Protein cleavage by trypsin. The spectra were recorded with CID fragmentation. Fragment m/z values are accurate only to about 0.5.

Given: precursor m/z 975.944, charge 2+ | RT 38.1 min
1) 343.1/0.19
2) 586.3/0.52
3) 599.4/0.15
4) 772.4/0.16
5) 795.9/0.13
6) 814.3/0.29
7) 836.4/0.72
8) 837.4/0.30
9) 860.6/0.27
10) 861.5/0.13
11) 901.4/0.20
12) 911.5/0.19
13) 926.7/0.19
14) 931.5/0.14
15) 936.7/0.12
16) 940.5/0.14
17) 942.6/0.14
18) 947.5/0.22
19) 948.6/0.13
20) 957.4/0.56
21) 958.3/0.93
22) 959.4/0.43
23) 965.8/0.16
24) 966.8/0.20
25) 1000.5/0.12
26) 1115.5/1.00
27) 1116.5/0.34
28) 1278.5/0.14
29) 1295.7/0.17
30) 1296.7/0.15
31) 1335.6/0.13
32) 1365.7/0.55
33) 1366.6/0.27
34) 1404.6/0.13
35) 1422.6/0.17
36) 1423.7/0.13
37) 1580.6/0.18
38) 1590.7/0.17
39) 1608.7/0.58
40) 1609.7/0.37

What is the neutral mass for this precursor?
Taking the proton mass 1.00728 off the m/z and then multiplying by 2 gives 1949.873 Da.

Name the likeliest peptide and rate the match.
1. REAGGDGEEVDYGSWPVK - 99%

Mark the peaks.
343.1 is y3; 586.3 is b6; 599.4 is y5-NH3; 772.4 is b8; 836.4 is y7; 837.4 is y7 isotope; 901.4 is b9; 966.8 is prec-H2O^2+; 1000.5 is b10; 1115.5 is b11; 1116.5 is b11 isotope; 1278.5 is b12; 1335.6 is b13; 1365.7 is y12; 1366.6 is y12 isotope; 1404.6 is b14-H2O; 1422.6 is b14; 1423.7 is b14 isotope; 1580.6 is a15; 1590.7 is b15-H2O; 1608.7 is b15; 1609.7 is b15 isotope